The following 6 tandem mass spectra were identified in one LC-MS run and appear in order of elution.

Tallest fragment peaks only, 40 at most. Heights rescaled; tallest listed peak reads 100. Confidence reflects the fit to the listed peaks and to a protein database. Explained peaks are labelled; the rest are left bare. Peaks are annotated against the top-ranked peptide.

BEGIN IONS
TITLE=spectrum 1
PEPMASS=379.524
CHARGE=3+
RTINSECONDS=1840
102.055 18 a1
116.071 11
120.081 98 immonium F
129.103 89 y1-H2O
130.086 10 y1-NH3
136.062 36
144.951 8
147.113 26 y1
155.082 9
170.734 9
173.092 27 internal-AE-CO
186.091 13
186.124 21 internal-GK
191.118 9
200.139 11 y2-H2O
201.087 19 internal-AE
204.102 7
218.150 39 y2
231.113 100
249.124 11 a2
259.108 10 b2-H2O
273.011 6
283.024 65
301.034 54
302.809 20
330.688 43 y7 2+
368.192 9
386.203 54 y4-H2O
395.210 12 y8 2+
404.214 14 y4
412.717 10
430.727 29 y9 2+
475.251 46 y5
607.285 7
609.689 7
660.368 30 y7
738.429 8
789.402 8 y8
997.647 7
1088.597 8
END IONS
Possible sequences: {"EFAEGKAGEAK": "99%"}
Modified residues: none
Residues the ladder does not order: E1-F2, G5-K6, G8-E9

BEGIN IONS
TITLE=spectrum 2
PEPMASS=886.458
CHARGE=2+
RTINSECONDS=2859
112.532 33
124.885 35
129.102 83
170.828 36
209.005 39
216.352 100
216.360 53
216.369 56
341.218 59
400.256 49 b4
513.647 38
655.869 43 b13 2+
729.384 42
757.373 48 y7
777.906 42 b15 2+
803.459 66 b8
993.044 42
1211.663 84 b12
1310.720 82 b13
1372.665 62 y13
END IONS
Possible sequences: {"SKALSTSKPDPVVEDQA": "90%"}
Modified residues: none
Residues the ladder does not order: S1-L4, S5-K8, P9-D10, P11-V12, E14-D15, Q16-A17

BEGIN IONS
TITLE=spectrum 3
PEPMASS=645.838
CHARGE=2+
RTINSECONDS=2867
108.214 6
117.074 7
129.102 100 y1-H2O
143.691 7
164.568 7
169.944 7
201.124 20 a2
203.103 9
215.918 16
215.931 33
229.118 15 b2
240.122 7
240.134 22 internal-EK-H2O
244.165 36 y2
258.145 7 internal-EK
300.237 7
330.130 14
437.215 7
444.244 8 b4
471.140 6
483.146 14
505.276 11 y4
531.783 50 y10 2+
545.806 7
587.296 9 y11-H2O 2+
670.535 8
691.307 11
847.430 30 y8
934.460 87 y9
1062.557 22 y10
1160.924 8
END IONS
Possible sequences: {"VEKSGGEVNFPK": "90%"}
Modified residues: none
Residues the ladder does not order: V1-E2, G5-V8, N9-F10, P11-K12

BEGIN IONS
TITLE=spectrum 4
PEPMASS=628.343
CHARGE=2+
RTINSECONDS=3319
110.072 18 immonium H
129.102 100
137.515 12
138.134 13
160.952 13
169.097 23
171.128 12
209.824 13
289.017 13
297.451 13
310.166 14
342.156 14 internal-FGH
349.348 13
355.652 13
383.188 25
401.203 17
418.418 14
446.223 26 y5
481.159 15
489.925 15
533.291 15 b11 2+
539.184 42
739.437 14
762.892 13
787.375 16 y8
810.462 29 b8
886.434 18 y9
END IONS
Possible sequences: {"AGIKVFGHPASTA": "85%"}
Modified residues: none
Residues the ladder does not order: A1-K4, F6-H8, P9-S11, T12-A13

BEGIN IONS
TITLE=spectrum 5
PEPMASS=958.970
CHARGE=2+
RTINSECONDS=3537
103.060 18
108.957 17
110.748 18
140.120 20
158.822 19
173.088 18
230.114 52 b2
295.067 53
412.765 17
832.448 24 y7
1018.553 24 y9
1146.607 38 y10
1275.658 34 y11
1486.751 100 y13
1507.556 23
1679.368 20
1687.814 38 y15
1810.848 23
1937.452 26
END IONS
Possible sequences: {"TQSNPNEQSVELNRTSL": "90%"}
Modified residues: none
Residues the ladder does not order: T1-Q2, S3-N4, P5-N6, S9-V10, E11-L17

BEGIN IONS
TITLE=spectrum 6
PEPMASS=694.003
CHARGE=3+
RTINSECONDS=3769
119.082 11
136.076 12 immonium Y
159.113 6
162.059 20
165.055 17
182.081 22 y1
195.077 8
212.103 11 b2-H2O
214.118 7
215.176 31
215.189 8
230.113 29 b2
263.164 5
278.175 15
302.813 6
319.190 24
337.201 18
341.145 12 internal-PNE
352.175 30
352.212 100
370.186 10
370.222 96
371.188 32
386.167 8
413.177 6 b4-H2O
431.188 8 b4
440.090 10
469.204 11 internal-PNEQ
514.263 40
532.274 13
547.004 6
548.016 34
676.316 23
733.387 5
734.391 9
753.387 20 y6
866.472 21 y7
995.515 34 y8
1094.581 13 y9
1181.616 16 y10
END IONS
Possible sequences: {"TQSNPNEQSVELNRTSLY": "90%"}
Modified residues: none
Residues the ladder does not order: T1-Q2, S3-N4, P5-Q8, N13-L17

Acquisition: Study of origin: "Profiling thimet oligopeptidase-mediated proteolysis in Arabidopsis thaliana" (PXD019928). Sample: Arabidopsis thaliana. Label-free peptidomics compares the endogenous leaf peptidome of wild-type Arabidopsis (Col-0) with a top1top2 thimet oligopeptidase double knockout to find putative TOP substrates in vivo. Three biological replicates per genotype were grown for 6 weeks and leaves harvested. Sample details: strain: Col-0; material: leaf (rosette); time: 6 weeks; extract: TCA/acetone extract, SCX peptide enrichment. The digest was prepared with trypsin. Instrument of acquisition: Q Exactive HF-X.